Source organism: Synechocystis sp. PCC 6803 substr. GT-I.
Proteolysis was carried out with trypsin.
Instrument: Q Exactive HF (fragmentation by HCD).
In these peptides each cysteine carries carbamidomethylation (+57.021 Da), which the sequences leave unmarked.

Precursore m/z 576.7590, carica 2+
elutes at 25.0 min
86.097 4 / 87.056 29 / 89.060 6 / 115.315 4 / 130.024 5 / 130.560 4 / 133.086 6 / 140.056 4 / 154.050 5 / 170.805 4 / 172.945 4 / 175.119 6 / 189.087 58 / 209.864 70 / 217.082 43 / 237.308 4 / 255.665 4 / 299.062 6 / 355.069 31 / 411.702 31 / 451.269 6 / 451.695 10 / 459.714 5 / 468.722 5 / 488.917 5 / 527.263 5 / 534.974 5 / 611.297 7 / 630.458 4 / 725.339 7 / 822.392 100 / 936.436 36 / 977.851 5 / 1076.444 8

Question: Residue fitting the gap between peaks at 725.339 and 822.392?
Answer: Observed 97.053, residue mass 97.053, matched to proline (P).

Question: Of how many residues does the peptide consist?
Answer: It has 9 residues.

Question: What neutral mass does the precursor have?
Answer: The value is 1151.503 Da, the product of (m/z − 1.00728) and 2.

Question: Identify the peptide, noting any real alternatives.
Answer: SENPNCYIR (prob. 0.99)

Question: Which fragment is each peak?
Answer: 86.097 (imm(L/I)), 87.056 (imm(N)), 175.119 (y1), 189.087 (a2), 217.082 (b2), 411.702 (y6^2), 451.269 (y3), 468.722 (y7^2), 611.297 (y4), 725.339 (y5), 822.392 (y6), 936.436 (y7)

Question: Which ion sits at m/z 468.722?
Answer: That peak, m/z 468.722, is y7^2: the last 7 residues (NPNCYIR), charge 2+.